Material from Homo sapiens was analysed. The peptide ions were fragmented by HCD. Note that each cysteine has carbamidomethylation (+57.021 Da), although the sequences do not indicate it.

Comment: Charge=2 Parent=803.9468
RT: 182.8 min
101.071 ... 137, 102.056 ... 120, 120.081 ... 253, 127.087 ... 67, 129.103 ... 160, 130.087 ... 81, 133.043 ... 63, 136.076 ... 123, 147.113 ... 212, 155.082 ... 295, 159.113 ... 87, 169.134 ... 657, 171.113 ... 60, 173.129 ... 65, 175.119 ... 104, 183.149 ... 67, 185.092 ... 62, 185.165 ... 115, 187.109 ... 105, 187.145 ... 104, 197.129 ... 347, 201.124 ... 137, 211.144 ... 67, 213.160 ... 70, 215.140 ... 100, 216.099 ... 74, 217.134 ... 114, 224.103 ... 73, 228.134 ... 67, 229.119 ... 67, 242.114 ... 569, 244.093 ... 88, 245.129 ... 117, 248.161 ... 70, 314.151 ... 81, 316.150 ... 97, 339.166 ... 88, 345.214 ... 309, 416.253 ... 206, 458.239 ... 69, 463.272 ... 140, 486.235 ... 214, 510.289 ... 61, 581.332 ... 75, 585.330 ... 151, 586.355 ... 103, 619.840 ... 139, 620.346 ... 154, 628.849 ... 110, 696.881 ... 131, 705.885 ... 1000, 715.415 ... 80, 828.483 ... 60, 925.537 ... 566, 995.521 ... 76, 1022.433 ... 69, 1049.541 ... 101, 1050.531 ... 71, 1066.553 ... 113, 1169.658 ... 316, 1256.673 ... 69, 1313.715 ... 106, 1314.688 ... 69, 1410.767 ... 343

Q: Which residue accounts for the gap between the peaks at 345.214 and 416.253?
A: The match is alanine (A): gap 71.039, residue mass 71.037.

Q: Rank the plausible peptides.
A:
- PVPGSPFPLEAVAPTK (99%)

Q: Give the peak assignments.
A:
mz,ion
705.89,y14^2+
169.13,a2
242.11,internal PGS
925.54,y9
197.13,b2
1410.77,y14
1169.66,y11
345.21,y3
155.08,internal PG
120.08,imm F
486.24,internal PGSPF
147.11,y1
416.25,y4
129.10,y1-H2O
620.35,y12-H2O^2+ iso1
585.33,y11^2+
463.27,y9^2+
619.84,y12-H2O^2+
696.88,y14-H2O^2+
102.06,imm E
245.13,internal PF
217.13,internal PF-CO
628.85,y12^2+
1313.72,y13
586.36,y6
339.17,internal PGSP
130.09,y1-NH3
581.33,internal PLEAVA
224.10,internal PGS-H2O
248.16,y2
183.15,internal PL-CO
127.09,internal PG-CO
211.14,internal PL
185.09,internal SP
510.29,internal PLEAV
171.11,internal AV
828.48,y8

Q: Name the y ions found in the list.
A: y1, y2, y3, y4, y6, y8, y9, y11, y12, y13 and y14.

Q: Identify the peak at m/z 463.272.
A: The peak at m/z 463.272 is y9^2+: the last 9 residues (PLEAVAPTK), charge 2+.

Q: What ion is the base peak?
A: m/z 705.885 corresponds to y14^2+, i.e. the last 14 residues (PGSPFPLEAVAPTK), charge 2+.